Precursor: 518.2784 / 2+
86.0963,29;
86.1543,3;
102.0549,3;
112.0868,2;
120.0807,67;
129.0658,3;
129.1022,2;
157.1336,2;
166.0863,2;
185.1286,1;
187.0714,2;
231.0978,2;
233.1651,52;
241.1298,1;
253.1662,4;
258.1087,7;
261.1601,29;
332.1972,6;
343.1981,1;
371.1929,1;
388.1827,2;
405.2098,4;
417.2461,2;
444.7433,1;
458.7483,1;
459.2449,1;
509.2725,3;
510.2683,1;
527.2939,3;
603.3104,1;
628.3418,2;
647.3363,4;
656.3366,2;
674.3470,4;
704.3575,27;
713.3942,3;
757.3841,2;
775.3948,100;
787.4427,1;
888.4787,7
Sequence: FLAGEIRET (99%)
Molecular formula: C46H74N12O15; Theoretical neutral mass: 1034.5397 Da; Precursor mass error: +2.5 ppm; Matched intensity: 91%; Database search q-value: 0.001; From protein: AP-2 complex subunit sigma (AP2S1, P53680)
Fragment annotation: 775.3948 y7 | 120.0807 imm. F | 233.1651 a2 | 261.1601 b2 | 86.0963 imm. L/I | 704.3575 y6 | 888.4787 y8 | 258.1087 internal AGE | 332.1972 b3 | 647.3363 y5 | 405.2098 y3 | 509.2725 precursor-H2O²⁺ | 129.0658 internal AG | 102.0549 y1-H2O | 157.1336 internal LA-CO | 388.1827 y3-NH3 | 187.0714 internal GE | 757.3841 y7-H2O | 112.0868 imm. R-NH3 | 231.0978 y2-H2O | 371.1929 internal LAGE | 185.1286 internal LA | 444.7433 y8²⁺ | 458.7483 b8²⁺ | 787.4427 b7

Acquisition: organism=Homo sapiens. Recorded for this sample: run type: fraction series; strain: SK-N-MC expressing HLA-A*02:01; material: cells; health: Ewing sarcoma; treatment: interferon gamma; dose: 100 IU/mL; time: 24 h; extract: HLA class I peptides (bb7.2 immunoprecipitation); fraction: 6. Protease: none. Spectra were recorded on Orbitrap Fusion using HCD fragmentation.